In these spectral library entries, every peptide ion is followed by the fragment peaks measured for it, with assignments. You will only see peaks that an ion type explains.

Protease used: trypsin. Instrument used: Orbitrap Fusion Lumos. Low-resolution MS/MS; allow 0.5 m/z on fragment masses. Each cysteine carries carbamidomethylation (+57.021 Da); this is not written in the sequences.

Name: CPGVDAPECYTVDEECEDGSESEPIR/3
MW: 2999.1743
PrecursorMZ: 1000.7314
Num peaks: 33
175.2 100 y_1
368.3 128 y_3-NH3
385.4 845 y_3
414.2 111 b_4
514.4 185 y_4
582.4 132 b_6-H2O
600.4 637 b_6
601.4 356 y_5
730.5 298 y_6
808.5 431 b_8-H2O
817.4 351 y_7
826.4 456 b_8 or y_14^2+
874.5 934 y_8
971.5 654 y_9-H2O
986.4 451 b_9
989.6 900 y_9
1100.6 168 y_10-H2O
1118.6 599 y_10
1149.5 359 b_10
1232.6 411 b_11-H2O
1250.6 264 b_11
1260.6 177 y_11-H2O
1278.6 999 y_11
1331.6 170 b_12-H2O
1349.6 270 b_12
1389.6 185 y_12-H2O
1407.6 543 y_12
1464.6 167 b_13
1518.6 152 y_13-H2O
1536.7 313 y_13
1633.7 208 y_14-H2O
1651.7 791 y_14
1750.8 172 y_15
P(correct): 98%

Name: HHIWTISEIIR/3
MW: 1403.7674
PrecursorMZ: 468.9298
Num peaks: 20
275.3 121 b_2
287.8 52 b_4^2+
288.4 65 y_2
338.5 104 b_5^2+
370.4 89 b_3-H2O
371.5 19 b_3-H2O isotope
388.3 108 b_3
394.8 21 b_6^2+
401.5 159 y_3
512.4 23 y_4-H2O
530.4 172 y_4
546.4 48 a_4
574.4 73 b_4
617.5 999 y_5
657.4 354 b_5-H2O
658.3 26 b_5-H2O isotope
675.4 192 b_5
730.5 240 y_6
788.5 29 b_6
831.6 134 y_7
P(correct): 99%